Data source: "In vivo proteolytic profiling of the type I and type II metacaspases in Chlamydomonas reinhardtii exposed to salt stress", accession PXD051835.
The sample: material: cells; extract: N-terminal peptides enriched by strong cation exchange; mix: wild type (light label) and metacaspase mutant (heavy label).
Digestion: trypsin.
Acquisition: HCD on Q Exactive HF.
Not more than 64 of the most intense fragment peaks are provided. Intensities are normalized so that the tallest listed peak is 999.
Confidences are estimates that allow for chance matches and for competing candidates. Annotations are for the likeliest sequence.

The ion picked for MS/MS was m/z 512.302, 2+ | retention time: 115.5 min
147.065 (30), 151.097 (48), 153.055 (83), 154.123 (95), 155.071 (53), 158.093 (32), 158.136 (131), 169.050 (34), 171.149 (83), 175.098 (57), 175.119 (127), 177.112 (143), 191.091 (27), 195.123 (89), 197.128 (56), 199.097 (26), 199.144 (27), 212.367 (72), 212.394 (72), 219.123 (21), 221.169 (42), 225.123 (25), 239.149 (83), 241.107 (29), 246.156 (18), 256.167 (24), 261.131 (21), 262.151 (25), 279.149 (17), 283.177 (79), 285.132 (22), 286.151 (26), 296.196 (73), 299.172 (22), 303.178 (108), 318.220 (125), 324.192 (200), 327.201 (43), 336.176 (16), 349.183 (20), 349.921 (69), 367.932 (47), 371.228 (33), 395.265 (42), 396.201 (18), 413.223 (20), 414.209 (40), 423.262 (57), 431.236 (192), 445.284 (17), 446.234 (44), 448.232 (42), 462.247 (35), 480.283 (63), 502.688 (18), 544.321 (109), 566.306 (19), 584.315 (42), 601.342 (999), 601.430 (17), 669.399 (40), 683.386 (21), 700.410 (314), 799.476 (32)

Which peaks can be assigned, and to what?
158.093 (y1-NH3) | 171.149 (int(VV-CO)) | 175.119 (y1) | 197.128 (a2) | 199.144 (int(VV)) | 225.123 (b2) | 246.156 (y2) | 256.167 (int(VVG)) | 286.151 (y3-NH3) | 296.196 (a3) | 299.172 (int(GLQ)) | 303.178 (y3) | 324.192 (b3) | 395.265 (a4) | 413.223 (y4-H2O) | 414.209 (y4-NH3) | 423.262 (b4) | 431.236 (y4) | 480.283 (b5) | 544.321 (y5) | 584.315 (y6-NH3) | 601.342 (y6) | 683.386 (y7-NH3) | 700.410 (y7) | 799.476 (y8)

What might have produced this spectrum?
(-17.03)-QIVVGLQGAR
Conf.: almost certain
Competing matches: nothing close

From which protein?
DNA helicase (CHLRE_10g442650v5, A0A2K3DAL4), residues 60 to 69.

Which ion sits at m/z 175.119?
m/z 175.119, ion y1, the last residue (R), charge 1+.

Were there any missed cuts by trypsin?
Count: 0.